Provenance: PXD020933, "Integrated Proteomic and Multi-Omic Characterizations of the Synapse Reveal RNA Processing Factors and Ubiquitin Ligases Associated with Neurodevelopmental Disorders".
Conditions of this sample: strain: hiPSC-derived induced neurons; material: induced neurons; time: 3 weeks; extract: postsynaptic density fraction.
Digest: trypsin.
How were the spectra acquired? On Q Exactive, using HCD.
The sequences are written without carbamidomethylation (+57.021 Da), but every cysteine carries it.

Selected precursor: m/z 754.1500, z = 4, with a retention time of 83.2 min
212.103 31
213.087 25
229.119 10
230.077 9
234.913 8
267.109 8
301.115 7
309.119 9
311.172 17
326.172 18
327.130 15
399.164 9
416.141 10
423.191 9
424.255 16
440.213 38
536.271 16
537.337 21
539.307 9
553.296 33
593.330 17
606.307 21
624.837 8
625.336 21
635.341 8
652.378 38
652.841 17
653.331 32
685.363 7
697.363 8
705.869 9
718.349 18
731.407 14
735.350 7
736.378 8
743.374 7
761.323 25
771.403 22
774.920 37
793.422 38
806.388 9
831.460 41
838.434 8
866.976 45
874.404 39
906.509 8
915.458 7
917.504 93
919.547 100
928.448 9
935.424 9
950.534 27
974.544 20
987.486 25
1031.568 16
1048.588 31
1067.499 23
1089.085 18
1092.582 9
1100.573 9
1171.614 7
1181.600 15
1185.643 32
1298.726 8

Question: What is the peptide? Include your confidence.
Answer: NPDILVGENDLTALSYLHEPAVLHNLR
Estimated confidence: very strong, 99%

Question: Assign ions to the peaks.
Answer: 212.103 -> b2; 213.087 -> int(PD); 229.119 -> int(DI); 230.077 -> int(ND); 267.109 -> int(HE); 301.115 -> int(GEN); 309.119 -> b3-H2O; 326.172 -> int(PDI); 327.130 -> b3; 416.141 -> int(GEND); 423.191 -> b4-NH3; 440.213 -> b4; 536.271 -> b5-NH3; 539.307 -> y4; 553.296 -> b5; 593.330 -> y10(2+); 635.341 -> b6-NH3; 731.407 -> y12(2+); 774.920 -> y13(2+); 831.460 -> y14(2+); 838.434 -> b8; 866.976 -> y15(2+); 917.504 -> y16(2+); 919.547 -> y8; 1031.568 -> y18(2+); 1048.588 -> y9; 1067.499 -> b10; 1181.600 -> b22(2+); 1185.643 -> y10; 1298.726 -> y11

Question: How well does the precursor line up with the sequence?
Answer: The deviation from the calculated m/z of 754.1490 is +1.3 ppm.

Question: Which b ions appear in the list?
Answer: b2, b3, b4, b5, b8, b10 and b22.

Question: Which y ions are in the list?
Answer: y4, y8, y9, y10, y11, y12, y13, y14, y15, y16 and y18.

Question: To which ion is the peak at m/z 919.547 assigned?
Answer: Assignment for m/z 919.547: y8, i.e. the last 8 residues (PAVLHNLR), charge 1+.